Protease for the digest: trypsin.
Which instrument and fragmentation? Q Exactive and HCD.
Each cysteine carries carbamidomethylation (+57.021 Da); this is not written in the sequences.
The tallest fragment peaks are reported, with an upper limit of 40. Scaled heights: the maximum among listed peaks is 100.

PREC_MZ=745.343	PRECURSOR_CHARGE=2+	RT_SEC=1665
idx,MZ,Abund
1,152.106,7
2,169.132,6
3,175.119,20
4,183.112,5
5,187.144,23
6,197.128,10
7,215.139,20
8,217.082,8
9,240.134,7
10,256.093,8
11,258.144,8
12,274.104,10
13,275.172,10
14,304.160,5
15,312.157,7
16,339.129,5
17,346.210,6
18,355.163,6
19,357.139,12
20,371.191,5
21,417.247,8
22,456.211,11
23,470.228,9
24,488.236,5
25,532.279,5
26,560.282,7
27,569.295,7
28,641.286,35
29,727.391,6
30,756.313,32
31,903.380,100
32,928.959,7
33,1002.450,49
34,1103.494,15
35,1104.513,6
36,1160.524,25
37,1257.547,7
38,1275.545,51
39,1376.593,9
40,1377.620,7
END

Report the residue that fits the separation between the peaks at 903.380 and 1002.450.
Here the gap is 99.070, a match for valine (V) with its residue mass of 99.068.

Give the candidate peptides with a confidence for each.
LTDGTVFDSSYER
Reliability: firm, 99%

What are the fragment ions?
175.119 (y1); 304.160 (y2); 641.286 (y5); 756.313 (y6); 903.380 (y7); 1002.450 (y8); 1103.494 (y9); 1160.524 (y10); 1275.545 (y11); 1376.593 (y12); 215.139 (b2); 488.236 (b5); 197.128 (b2-H2O); 312.157 (b3-H2O); 470.228 (b5-H2O); 569.295 (b6-H2O); 187.144 (a2); 217.082 (TD internal); 240.134 (GTV-H2O internal); 256.093 (TDG-H2O internal); 258.144 (GTV internal); 274.104 (TDG internal)

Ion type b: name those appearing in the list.
b2 and b5.